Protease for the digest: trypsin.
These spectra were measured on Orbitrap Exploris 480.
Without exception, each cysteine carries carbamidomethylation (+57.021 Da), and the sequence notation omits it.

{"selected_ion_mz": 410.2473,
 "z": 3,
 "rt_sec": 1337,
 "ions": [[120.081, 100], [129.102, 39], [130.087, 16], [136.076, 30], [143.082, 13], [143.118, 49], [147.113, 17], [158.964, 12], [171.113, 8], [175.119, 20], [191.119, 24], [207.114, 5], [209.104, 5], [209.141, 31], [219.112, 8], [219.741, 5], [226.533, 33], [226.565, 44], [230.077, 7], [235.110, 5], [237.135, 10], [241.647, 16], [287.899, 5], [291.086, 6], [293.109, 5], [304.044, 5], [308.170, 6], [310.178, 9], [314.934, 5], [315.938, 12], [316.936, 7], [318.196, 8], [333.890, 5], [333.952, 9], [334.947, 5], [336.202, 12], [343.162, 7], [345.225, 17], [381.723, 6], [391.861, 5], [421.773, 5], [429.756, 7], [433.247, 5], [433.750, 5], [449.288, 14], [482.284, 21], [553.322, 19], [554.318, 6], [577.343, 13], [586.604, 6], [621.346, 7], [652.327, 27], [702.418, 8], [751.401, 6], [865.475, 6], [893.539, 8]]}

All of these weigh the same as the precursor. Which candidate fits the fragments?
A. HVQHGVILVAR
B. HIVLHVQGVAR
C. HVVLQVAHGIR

Select C (HVVLQVAHGIR). Match counts for b and y ions: 3 for A, 2 for B and 10 for C.

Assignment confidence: confident
Fragment assignments: 175.119 (y1) | 209.141 (a2) | 237.135 (b2) | 241.647 (y4^2) | 308.170 (internal VAH) | 318.196 (b3-18) | 336.202 (b3) | 345.225 (y3) | 433.750 (b8-18^2) | 449.288 (b4) | 482.284 (y4) | 553.322 (y5) | 577.343 (b5) | 893.539 (y8)